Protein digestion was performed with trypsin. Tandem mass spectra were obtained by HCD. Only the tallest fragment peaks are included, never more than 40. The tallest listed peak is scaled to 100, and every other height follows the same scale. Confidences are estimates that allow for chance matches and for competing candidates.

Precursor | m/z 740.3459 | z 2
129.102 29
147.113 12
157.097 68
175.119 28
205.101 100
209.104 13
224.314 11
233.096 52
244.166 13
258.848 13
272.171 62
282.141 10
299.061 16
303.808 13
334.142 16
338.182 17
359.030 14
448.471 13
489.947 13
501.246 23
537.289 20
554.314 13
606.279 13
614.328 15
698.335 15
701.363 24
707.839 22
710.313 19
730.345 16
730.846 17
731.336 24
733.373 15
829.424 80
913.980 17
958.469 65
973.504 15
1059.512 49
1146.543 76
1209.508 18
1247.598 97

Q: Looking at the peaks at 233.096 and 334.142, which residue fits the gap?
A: A difference of 101.046 is observed; it matches threonine (T), residue mass 101.048.

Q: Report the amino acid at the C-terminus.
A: It is arginine (R).

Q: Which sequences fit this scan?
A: {"TMTSTEQSLYYR": 0.99}

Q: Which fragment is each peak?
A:
| m/z | ion |
|---|---|
| 175.119 | y1 +R |
| 338.182 | y2 +Y |
| 501.246 | y3 +Y |
| 614.328 | y4 +L |
| 701.363 | y5 +S |
| 829.424 | y6 +Q |
| 958.469 | y7 +E |
| 1059.512 | y8 +T |
| 1146.543 | y9 +S |
| 1247.598 | y10 +T |
| 233.096 | b2 +TM |
| 334.142 | b3 +T |
| 205.101 | a2 |
| 731.336 | p-H2O^2+ |

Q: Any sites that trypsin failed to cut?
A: There are none.

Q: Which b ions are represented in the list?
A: b2 and b3.

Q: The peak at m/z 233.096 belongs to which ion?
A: The peak at m/z 233.096 is the ion b2, which here means the first 2 residues (TM), charge 1+.